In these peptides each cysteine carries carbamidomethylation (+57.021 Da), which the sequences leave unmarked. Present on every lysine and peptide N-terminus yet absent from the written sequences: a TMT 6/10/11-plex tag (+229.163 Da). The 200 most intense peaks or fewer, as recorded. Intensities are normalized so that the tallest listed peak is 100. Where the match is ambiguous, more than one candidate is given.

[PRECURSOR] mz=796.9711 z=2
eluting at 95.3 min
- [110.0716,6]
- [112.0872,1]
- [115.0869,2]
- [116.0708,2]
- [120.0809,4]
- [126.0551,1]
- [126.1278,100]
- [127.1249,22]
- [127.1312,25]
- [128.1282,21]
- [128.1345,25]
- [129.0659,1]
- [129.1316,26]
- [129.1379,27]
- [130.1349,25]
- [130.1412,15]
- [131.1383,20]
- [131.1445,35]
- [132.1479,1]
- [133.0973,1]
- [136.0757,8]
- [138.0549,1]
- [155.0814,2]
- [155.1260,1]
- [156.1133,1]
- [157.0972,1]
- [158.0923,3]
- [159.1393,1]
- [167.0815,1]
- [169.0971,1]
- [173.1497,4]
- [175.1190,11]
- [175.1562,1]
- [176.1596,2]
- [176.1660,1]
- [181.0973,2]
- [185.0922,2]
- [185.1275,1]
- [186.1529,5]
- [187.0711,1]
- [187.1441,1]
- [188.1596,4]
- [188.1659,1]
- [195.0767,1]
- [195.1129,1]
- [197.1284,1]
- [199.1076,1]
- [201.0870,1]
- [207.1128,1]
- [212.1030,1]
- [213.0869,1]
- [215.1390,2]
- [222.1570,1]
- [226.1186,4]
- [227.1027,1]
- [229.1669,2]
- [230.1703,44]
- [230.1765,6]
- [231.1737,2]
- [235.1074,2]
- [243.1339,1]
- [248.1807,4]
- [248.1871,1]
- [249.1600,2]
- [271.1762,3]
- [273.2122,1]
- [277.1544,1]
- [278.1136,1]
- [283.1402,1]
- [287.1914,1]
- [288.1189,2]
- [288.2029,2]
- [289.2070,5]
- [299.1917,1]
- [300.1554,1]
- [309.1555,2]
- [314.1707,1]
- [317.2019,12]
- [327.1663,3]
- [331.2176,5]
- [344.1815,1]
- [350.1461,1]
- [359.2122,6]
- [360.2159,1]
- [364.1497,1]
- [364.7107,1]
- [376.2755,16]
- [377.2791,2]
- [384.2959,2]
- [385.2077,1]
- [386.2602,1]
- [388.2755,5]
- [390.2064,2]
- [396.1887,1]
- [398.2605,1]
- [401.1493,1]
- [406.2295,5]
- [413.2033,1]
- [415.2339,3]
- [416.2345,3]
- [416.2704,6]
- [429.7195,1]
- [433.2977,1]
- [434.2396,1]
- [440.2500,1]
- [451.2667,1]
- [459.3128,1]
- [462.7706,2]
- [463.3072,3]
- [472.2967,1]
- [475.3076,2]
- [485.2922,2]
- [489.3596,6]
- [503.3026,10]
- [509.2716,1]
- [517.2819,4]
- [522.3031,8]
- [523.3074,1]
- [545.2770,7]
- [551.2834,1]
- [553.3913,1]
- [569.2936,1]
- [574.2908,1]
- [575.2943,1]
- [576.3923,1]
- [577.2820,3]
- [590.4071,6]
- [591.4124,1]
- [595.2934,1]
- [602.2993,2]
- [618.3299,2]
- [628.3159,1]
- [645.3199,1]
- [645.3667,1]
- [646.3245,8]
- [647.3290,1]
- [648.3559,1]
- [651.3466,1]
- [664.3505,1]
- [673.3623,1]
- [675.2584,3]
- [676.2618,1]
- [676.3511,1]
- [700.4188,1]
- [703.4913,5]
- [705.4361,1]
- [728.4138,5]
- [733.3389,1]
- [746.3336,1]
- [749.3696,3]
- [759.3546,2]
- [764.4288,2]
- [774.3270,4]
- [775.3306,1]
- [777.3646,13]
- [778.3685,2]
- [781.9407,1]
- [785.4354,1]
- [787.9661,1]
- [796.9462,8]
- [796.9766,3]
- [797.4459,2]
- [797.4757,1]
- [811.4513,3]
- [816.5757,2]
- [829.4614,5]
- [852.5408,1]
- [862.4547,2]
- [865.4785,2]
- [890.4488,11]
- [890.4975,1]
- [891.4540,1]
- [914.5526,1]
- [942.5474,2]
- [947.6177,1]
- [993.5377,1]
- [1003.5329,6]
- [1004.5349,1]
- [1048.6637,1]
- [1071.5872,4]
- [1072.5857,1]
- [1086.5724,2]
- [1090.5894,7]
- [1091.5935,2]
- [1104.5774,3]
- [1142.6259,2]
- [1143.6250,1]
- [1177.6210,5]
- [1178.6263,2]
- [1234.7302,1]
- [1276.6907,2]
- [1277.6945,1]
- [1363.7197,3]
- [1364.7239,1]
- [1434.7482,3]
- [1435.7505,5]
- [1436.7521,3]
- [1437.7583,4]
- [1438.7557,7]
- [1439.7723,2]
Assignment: EGETMILTLK
Confidence: secure, 99%
Molecular formula: C65[13C]8H127N13[15N]2O21S
Calculated monoisotopic mass: 1591.9261 Da
Backbone bonds with an ion: 8 of 9
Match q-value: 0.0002
Protein's organism: Homo sapiens
Neutral mass: 1591.928 Da
Residues the ladder does not order: G2-E3
Fragment ions: y1 +K at 376.2755 | y2 +L at 489.3596 | y3 +T at 590.4071 | y4 +L at 703.4913 | y5 +I at 816.5757 | y6 +M at 947.6177 | y7 +T at 1048.6637 | y9 +GE at 1234.7302 | b1 +E at 359.2122 | b3 +GE at 545.2770 | b4 +T at 646.3245 | b5 +M at 777.3646 | b6 +I at 890.4488 | b7 +L at 1003.5329 | b8 +T at 1104.5774 | b4-H2O at 628.3159 | b5-H2O at 759.3546 | b8-H2O at 1086.5724 | a1 at 331.2176 | a3 at 517.2819 | a4 at 618.3299 | a5 at 749.3696 | a6 at 862.4547 | p-H2O^2+ at 787.9661 | GET internal at 288.1189 | intact tag at 230.1703 | reporter ion at 126.1278 | reporter ion at 127.1249 | reporter ion at 127.1312 | reporter ion at 128.1282 | reporter ion at 128.1345 | reporter ion at 129.1316 | reporter ion at 129.1379 | reporter ion at 130.1349 | reporter ion at 130.1412 | reporter ion at 131.1383 | reporter ion at 131.1445 | reporter ion isotope at 132.1479 | intact tag isotope at 231.1737 | b1 isotope at 360.2159 | y1 isotope at 377.2791 | y3 isotope at 591.4124 | b4 isotope at 647.3290 | b5 isotope at 778.3685 | b6 isotope at 891.4540 | b7 isotope at 1004.5349
Likely co-fragmented peptide: SVSPQTLEAYIR, 2+, precursor 796.95. Ions: y1 at 175.1190 | y2 at 288.2029 | b2 at 416.2704 | y3 at 451.2667 | b3 at 503.3026 | y4 at 522.3031 | y5 at 651.3466 | b5 at 728.4138 | y6 at 764.4288 | b6 at 829.4614 | y7 at 865.4785 | b7 at 942.5474 | y8 at 993.5377 | b8 at 1071.5872 | y9 at 1090.5894 | b9 at 1142.6259 | y10 at 1177.6210 | y11 at 1276.6907

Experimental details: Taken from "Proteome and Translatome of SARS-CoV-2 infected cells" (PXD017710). Species of origin: Homo sapiens. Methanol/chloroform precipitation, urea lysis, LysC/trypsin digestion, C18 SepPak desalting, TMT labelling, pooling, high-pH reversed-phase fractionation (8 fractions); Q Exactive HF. The sample was digested using trypsin. Measured on Q Exactive HF (HCD).